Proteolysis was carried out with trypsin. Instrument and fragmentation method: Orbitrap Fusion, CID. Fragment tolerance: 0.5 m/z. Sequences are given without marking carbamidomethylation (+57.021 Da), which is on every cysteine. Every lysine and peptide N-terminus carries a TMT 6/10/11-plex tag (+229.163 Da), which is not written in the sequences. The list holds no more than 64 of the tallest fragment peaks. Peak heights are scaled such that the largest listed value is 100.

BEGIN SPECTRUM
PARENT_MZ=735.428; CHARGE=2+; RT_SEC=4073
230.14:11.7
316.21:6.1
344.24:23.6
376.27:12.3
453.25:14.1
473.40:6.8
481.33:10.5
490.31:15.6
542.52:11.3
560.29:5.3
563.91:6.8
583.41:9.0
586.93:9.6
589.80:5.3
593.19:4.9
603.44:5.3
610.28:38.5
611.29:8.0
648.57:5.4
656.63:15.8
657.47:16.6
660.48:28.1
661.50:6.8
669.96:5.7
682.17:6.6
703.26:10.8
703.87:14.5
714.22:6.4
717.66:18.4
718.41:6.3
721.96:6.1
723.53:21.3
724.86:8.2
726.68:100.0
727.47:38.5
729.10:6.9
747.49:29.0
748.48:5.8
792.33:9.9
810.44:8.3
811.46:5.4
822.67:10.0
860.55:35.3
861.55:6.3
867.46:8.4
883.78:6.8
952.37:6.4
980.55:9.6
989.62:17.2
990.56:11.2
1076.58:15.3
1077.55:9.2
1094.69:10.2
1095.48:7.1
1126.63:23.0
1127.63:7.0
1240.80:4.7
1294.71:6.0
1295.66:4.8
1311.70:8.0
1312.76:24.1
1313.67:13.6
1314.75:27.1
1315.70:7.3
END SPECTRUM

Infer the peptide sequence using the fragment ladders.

Given a precursor m/z of 735.428 and a charge of 2+, the neutral mass equals 1468.841 Da.

y ladder (C-terminus first), start = water + proton (19.018):
y1 376.27: +357.25 = K(+229.16)
y2 490.31: +114.04 = N
y3 603.44: +113.13 = L/I
y4 660.48: +57.04 = G
y5 747.49: +87.01 = S
y6 860.55: +113.06 = L/I
y7 989.62: +129.07 = E
y8 1126.63: +137.01 = H
The last y ion falls 343.22 short of MH+, which corresponds to N with the terminal +229.16

From a start of one proton (1.007), the b ions read from the N-terminal end:
b1 344.24: +343.23 = N with the terminal +229.16
b2 481.33: +137.09 = H
b3 610.28: +128.95 = E
b4 723.53: +113.25 = L/I
b5 810.44: +86.91 = S
b6 867.46: +57.02 = G
b7 980.55: +113.09 = L/I
b8 1094.69: +114.14 = N
From the last b ion to the whole peptide (MH+ - H2O): 357.15 = K(+229.16)

We match the spectrum to NHELSGLNK, calculated mass 1468.840 Da. Telling L from I takes more than these masses.

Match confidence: 99%
Interpreted peaks:
m/z 376.27: y1
m/z 490.31: y2
m/z 603.44: y3
m/z 660.48: y4
m/z 747.49: y5
m/z 860.55: y6
m/z 989.62: y7
m/z 1126.63: y8
m/z 563.91: y8++
m/z 344.24: b1
m/z 481.33: b2
m/z 610.28: b3
m/z 723.53: b4
m/z 810.44: b5
m/z 867.46: b6
m/z 980.55: b7
m/z 1094.69: b8
m/z 473.40: y2-NH3
m/z 593.19: b3-NH3
m/z 1076.58: b8-H2O
m/z 316.21: a1
m/z 453.25: a2
m/z 726.68: prec-H2O++
m/z 611.29: b3 isotope
m/z 661.50: y4 isotope
m/z 748.48: y5 isotope
m/z 811.46: b5 isotope
m/z 861.55: y6 isotope
m/z 990.56: y7 isotope
m/z 1127.63: y8 isotope